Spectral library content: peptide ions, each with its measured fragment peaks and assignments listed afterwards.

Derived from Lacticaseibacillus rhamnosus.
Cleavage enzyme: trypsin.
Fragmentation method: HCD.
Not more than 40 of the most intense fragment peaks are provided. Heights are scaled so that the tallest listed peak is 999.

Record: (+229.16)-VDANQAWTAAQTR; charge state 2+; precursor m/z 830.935
#1 1671.994 180
#2 1503.734 999
#3 1502.727 335
#4 1486.719 307
#5 1427.983 156
#6 1411.381 149
#7 1364.597 171
#8 1353.641 217
#9 1333.627 375 <y12+ iso1>
#10 1332.632 308 <y12+>
#11 1325.393 198
#12 1217.597 442 <y11+>
#13 1161.082 212
#14 1049.183 183
#15 1014.517 152 <b7+>
#16 904.463 153 <y8+>
#17 828.440 430 <b6+>
#18 822.423 436 <prec-NH3++>
#19 798.977 496
#20 767.609 417
#21 761.467 313
#22 757.405 201 <b5+>
#23 647.344 149 <y6+>
#24 629.345 217 <b4+>
#25 491.313 252
#26 491.268 193
#27 487.335 240
#28 444.264 693 <b2+>
#29 341.176 197
#30 329.238 378 <b1+>
#31 301.241 158 <a1+>
#32 250.654 289
#33 230.170 804 <cleaved tag>
#34 228.892 373
#35 191.916 178
#36 191.906 173
#37 190.357 178
#38 175.118 392 <y1+>
#39 151.635 236
#40 122.822 298
Confidence: 99%

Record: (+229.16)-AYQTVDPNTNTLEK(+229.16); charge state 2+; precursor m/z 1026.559
#1 2032.532 94
#2 1894.976 200
#3 1751.913 83 <y13+>
#4 1411.496 91
#5 1359.725 82 <y10+>
#6 1353.521 79
#7 1325.613 84
#8 1260.670 193 <y9+>
#9 1160.861 93
#10 1160.707 87
#11 1145.637 999 <y8+>
#12 1018.036 320 <prec-NH3++>
#13 907.472 995 <b6+>
#14 792.446 122 <b5+>
#15 767.646 265
#16 761.370 180
#17 719.451 100 <y4+>
#18 693.375 279 <b4+>
#19 618.403 117 <y3+>
#20 592.329 223 <b3+>
#21 505.318 207 <y2+>
#22 491.276 247
#23 487.260 172
#24 464.271 181 <b2+>
#25 376.275 254 <y1+>
#26 301.207 177 <b1+>
#27 250.652 232
#28 250.615 79
#29 230.171 345 <cleaved tag>
#30 228.890 306
#31 191.933 78
#32 191.912 133
#33 191.902 122
#34 190.343 109
#35 190.333 85
#36 151.645 97
#37 151.631 132
#38 122.823 87
#39 122.819 129
#40 114.062 119
Confidence: 99%

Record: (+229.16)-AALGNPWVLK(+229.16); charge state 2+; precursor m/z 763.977
#1 1369.820 755
#2 1368.824 351
#3 1353.551 135
#4 1325.485 163
#5 1297.776 117
#6 1226.756 111 <y9+>
#7 1155.714 160 <y8+>
#8 1151.680 197 <b9+>
#9 1042.622 211 <y7+>
#10 1038.593 219 <b8+>
#11 939.525 260 <b7+>
#12 911.535 108 <a7+>
#13 871.561 837 <y5+>
#14 767.678 427
#15 767.499 119
#16 761.341 221
#17 755.466 312 <prec-NH3++>
#18 754.973 151 <prec-H2O++>
#19 656.394 999 <b5+>
#20 588.430 199 <y3+>
#21 542.350 270 <b4+>
#22 491.314 280
#23 491.223 132
#24 489.359 451 <y2+>
#25 487.282 211
#26 485.329 434 <b3+>
#27 376.276 510 <y1+>
#28 372.245 483 <b2+>
#29 301.207 380 <b1+>
#30 273.212 166 <a1+>
#31 250.703 117
#32 250.678 167
#33 230.170 681 <cleaved tag>
#34 228.899 144
#35 228.884 148
#36 191.941 119
#37 191.923 150
#38 151.641 114
#39 122.828 192
#40 122.816 134
Confidence: 99%

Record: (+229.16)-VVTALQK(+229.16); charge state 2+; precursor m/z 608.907
#1 1061.666 101
#2 1059.687 622
#3 1058.675 292
#4 974.516 105
#5 888.572 253 <y6+>
#6 843.479 163
#7 789.502 222 <y5+>
#8 767.578 161
#9 767.480 165
#10 761.395 184
#11 756.446 96
#12 713.475 109 <b5+>
#13 688.453 116 <y4+>
#14 617.418 136 <y3+>
#15 600.393 250 <b4+>
#16 586.340 264
#17 529.352 122 <b3+>
#18 504.336 149 <y2+>
#19 491.243 95
#20 491.195 136
#21 487.278 150
#22 473.330 115
#23 458.282 90
#24 428.308 187 <b2+>
#25 376.276 211 <y1+>
#26 329.238 308 <b1+>
#27 301.244 225 <a1+>
#28 250.623 133
#29 248.611 88
#30 243.108 240
#31 230.170 999 <cleaved tag>
#32 228.891 184
#33 225.098 120
#34 191.884 177
#35 191.874 95
#36 156.077 563
#37 151.611 94
#38 122.804 97
#39 122.794 85
#40 110.071 306
Confidence: 99%

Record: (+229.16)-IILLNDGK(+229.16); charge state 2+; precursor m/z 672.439
#1 1325.349 76
#2 1186.741 999
#3 1185.738 398
#4 1169.711 115
#5 1168.717 106
#6 1114.703 155
#7 1001.619 489 <y7+>
#8 1000.597 78
#9 911.576 439 <b6+>
#10 888.535 419 <y6+>
#11 796.550 96 <b5+>
#12 775.451 425 <y5+>
#13 767.533 136
#14 761.369 62
#15 684.467 54
#16 682.507 234 <b4+>
#17 663.924 229 <prec-NH3++>
#18 663.431 52 <prec-H2O++>
#19 662.368 366 <y4+>
#20 569.422 394 <b3+>
#21 548.325 149 <y3+>
#22 498.263 67
#23 491.241 68
#24 487.325 42
#25 487.285 56
#26 456.339 519 <b2+>
#27 433.297 930 <y2+>
#28 428.344 100 <a2+>
#29 376.276 97 <y1+>
#30 343.255 875 <b1+>
#31 315.259 389 <a1+>
#32 250.621 74
#33 230.170 955 <cleaved tag>
#34 228.895 60
#35 191.886 74
#36 188.159 63
#37 176.160 99
#38 175.156 52
#39 131.861 48
#40 122.804 62
Confidence: 99%